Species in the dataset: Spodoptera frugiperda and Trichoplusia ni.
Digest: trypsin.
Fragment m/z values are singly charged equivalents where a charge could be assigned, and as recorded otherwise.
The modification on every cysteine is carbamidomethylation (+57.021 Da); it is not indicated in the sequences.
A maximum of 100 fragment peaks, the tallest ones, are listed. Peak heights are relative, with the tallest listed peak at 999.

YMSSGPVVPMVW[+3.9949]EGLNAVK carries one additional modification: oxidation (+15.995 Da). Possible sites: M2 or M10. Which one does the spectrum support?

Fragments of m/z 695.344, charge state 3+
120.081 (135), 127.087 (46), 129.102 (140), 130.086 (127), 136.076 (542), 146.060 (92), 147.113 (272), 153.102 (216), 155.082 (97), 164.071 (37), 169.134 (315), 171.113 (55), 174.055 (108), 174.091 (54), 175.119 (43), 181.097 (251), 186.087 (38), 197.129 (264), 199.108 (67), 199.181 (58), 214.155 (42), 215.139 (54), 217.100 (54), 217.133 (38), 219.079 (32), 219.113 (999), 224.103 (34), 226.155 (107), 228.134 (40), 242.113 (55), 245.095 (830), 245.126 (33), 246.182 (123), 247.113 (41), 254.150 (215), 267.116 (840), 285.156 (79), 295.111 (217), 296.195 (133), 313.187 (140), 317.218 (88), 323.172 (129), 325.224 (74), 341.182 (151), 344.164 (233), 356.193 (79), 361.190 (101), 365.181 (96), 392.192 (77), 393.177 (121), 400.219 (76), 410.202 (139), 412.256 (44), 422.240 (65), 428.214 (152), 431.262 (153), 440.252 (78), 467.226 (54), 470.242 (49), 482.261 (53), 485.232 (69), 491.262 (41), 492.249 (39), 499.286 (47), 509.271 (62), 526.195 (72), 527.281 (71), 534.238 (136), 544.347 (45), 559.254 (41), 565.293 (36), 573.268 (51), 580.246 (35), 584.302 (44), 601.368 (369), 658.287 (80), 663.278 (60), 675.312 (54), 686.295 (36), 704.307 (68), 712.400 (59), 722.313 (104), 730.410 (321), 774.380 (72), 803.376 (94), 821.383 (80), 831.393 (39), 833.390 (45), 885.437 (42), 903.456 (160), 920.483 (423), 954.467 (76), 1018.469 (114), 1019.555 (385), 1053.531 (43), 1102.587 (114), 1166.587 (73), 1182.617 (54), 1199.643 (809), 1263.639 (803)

The observation of b2 at 295.111, b7 at 722.313 and y11 at 1263.639 is consistent with M10 and inconsistent with M2. M10 is the modified position, so the peptide reads YMSSGPVVPM[+15.9949]VW[+3.9949]EGLNAVK.

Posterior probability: 90%
Identified fragments:
129.102 → y1-H2O
130.086 → y1-NH3
136.076 → Imm-Y
147.113 → y1
224.103 → internal-SGP-H2O
242.113 → internal-SGP
246.182 → y2
254.150 → internal-GPV
267.116 → a2
285.156 → internal-GLN
295.111 → b2
296.195 → internal-PVV
317.218 → y3
341.182 → internal-SGPV
344.164 → internal-VPM[+15.9949]
356.193 → internal-GLNA
431.262 → y4
526.195 → b5
534.238 → internal-PM[+15.9949]VW[+3.9949]
544.347 → y5
601.368 → y6
663.278 → internal-PM[+15.9949]VW[+3.9949]E
704.307 → b7-H2O
712.400 → y7-H2O
722.313 → b7
730.410 → y7
803.376 → b8-H2O
821.383 → b8
903.456 → y8-NH3
920.483 → y8
1019.555 → y9
1102.587 → y10-CH4SO
1166.587 → y10
1199.643 → y11-CH4SO
1263.639 → y11